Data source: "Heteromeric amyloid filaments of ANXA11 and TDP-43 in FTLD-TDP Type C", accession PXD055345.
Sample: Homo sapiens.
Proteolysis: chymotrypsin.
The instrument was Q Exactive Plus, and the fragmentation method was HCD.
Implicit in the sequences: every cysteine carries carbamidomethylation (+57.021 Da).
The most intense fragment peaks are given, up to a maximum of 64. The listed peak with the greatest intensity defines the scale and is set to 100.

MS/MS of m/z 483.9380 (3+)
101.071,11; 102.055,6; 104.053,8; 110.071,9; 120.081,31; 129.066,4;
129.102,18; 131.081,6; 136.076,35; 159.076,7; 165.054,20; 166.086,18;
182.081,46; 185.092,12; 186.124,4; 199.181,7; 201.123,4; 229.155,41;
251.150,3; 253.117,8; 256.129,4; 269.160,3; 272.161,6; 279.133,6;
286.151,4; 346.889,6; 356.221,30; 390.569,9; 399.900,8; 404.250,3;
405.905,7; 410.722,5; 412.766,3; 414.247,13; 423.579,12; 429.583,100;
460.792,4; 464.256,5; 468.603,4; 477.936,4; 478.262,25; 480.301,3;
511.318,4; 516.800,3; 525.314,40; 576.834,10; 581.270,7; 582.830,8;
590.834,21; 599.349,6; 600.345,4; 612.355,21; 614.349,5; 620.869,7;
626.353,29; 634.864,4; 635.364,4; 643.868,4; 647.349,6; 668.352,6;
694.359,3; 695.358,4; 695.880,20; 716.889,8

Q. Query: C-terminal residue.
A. The residue is tyrosine (Y).

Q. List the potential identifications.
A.
#1 REIIRRLEMAY [high, 99%]

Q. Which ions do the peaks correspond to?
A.
102.055,imm(E)
104.053,imm(M)
136.076,imm(Y)
182.081,y1
253.117,y2
286.151,b2
404.250,b6-NH3^2
412.766,b6^2
460.792,b7-NH3^2
477.936,precursor-H2O^3
478.262,precursor-NH3^3
525.314,b8-NH3^2
582.830,y9^2
590.834,b9-NH3^2
599.349,b9^2
626.353,b10-NH3^2
634.864,b10^2
635.364,b10^2+i
647.349,y10^2

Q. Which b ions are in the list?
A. b2, b6, b9 and b10.

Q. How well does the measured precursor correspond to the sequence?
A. The m/z calculates to 483.9380, so the error is 0.0 ppm.

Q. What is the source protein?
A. 2-oxoglutarate dehydrogenase complex component E1 (OGDH, Q02218), residues 204 to 214.

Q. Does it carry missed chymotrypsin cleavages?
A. Total missed: 1 (after L7).